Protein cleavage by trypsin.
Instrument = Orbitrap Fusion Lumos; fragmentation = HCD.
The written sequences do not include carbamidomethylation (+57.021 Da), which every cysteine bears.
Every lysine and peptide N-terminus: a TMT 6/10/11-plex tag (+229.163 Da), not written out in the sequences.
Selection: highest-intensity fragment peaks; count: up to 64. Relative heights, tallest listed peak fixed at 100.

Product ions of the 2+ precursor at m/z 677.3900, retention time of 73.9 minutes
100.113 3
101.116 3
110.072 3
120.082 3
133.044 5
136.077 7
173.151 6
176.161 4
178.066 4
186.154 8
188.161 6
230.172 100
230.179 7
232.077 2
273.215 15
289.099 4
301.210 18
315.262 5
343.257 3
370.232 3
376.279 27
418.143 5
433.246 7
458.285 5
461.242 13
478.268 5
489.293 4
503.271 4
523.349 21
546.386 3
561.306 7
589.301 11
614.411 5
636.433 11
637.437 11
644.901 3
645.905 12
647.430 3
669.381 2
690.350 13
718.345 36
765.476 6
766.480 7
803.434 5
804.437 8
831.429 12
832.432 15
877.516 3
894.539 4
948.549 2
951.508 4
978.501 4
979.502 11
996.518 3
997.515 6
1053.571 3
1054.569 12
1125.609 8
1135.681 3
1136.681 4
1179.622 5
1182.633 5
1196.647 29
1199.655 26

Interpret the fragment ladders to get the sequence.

The uncharged mass of the precursor at m/z 677.3900 (2+) is 1352.765 Da.

y series, C-terminal residue first, counted from water plus a proton (19.018):
y1 376.279: +357.261 = K(+229.16)
y2 523.349: +147.070 = F
y3 636.433: +113.084 = L/I
y4 765.476: +129.043 = E
y6 1053.571: +288.095 = tentatively C(+57.02) + Q, order unknown
MH+ exceeds the last y ion by 300.20, corresponding to A with the terminal +229.16

b series, N-terminal residue first, counted from a proton (1.007):
b1 301.210: +300.203 = A with the terminal +229.16
b2 461.242: +160.032 = C(+57.02)
b3 589.301: +128.059 = Q
b4 718.345: +129.044 = E
b5 831.429: +113.084 = L/I
b6 978.501: +147.072 = F
How far from the last b ion to MH+ minus water? 357.26 = K(+229.16)

ACQEIFK is the matched peptide, and its calculated mass is 1352.753 Da. The masses do not tell L from I, so that choice is not read from the ladders.

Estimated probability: 99%
Labelled peaks: 120.082 immonium F, 133.044 immonium C(cam), 230.172 cleaved tag, 273.215 a1, 301.210 b1, 376.279 y1, 418.143 internal-CQE, 433.246 a2, 461.242 b2, 523.349 y2, 561.306 a3, 589.301 b3, 636.433 y3, 690.350 a4, 718.345 b4, 765.476 y4, 803.434 a5, 831.429 b5, 978.501 b6, 1053.571 y6